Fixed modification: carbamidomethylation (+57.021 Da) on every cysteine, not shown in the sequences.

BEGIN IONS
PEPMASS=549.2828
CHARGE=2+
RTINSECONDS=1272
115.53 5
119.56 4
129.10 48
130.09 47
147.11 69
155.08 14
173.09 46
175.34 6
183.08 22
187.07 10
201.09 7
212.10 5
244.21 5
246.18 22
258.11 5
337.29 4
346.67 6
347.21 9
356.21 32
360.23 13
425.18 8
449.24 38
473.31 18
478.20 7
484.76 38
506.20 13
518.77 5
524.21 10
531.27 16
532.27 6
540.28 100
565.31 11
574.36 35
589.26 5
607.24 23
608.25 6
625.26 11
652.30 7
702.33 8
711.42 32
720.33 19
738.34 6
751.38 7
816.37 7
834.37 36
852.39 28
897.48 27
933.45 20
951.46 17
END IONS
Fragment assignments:
129.10: y1-H2O
130.09: y1-NH3
147.11: y1
173.09: a2
183.08: b2-H2O
187.07: GE internal
201.09: b2
246.18: y2
258.11: b3
347.21: y6-H2O^2+
356.21: y6^2+
360.23: y3
425.18: GEHT internal
449.24: y8^2+
473.31: y4
484.76: y9^2+
506.20: b5-H2O
524.21: b5
540.28: precursor-H2O^2+
574.36: y5
607.24: b6-H2O
625.26: b6
711.42: y6
720.33: b7-H2O
738.34: b7
834.37: b8-H2O
852.39: b8
897.48: y8
933.45: b9-H2O
951.46: b9
Likeliest peptide: EAGEHTINVK (99%)
Formula: C46H76N14O17; Theoretical neutral mass: 1096.5513 Da; Share of listed intensity explained: 85%; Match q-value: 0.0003; From protein: Calponin-homology (CH) domain-containing protein (RvY_05566-1, A0A1D1UVH0); Protein's organism: Ramazzottius varieornatus; Measured neutral mass: 1096.551 Da

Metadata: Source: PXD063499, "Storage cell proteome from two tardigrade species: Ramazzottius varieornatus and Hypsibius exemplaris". The study's record names Ramazzottius varieornatus and Hypsibius exemplaris. Conditions of this sample: material: storage cells; treatment: starved 48 h. The proteins had been digested by trypsin. The fragmentation method was HCD, and the measurements were made on Orbitrap Exploris 480.